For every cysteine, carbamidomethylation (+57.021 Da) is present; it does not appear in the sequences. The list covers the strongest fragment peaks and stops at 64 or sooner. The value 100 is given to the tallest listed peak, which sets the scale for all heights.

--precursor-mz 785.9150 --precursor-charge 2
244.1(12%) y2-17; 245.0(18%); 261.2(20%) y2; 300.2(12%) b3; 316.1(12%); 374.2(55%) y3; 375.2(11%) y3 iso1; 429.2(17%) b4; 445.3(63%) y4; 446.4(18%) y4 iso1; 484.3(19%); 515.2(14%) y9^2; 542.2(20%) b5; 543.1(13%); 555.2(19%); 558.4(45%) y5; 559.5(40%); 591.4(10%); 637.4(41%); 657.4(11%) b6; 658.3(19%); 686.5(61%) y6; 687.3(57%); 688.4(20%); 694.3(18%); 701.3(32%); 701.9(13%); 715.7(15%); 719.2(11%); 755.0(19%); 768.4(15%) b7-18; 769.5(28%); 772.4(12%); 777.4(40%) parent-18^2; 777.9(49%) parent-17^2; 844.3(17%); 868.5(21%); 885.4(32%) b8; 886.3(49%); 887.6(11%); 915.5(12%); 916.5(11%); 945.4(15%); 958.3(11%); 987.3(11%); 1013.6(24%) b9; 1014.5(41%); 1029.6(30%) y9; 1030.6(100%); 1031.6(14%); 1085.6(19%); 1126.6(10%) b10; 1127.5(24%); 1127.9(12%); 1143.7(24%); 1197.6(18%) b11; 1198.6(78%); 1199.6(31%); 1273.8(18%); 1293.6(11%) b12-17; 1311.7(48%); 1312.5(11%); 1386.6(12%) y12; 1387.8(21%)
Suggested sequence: IADELDEVQLALNK
Confidence: near certain
PTMs: none
Theoretical neutral mass: 1569.8250 Da
Precursor mass error: -6.1 ppm
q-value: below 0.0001
Source protein: Protein kinase domain-containing protein (AB1Y20_015849, A0AB34K454)
Residues: 542-555
Measured neutral mass: 1569.815 Da
Residues the ladder does not order: I1-A2, E7-V8, N13-K14

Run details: The analysed material came from Prymnesium parvum. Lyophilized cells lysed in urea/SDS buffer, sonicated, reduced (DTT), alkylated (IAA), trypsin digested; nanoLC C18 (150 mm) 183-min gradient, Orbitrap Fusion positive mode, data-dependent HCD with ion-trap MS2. The sample: strain: 12B1; material: lyophilized cell pellet; extract: tryptic peptides (urea/SDS lysate). Proteins were cut into peptides with trypsin. Acquired on Orbitrap Fusion with CID. MS2 resolution: low (0.5 m/z tolerance).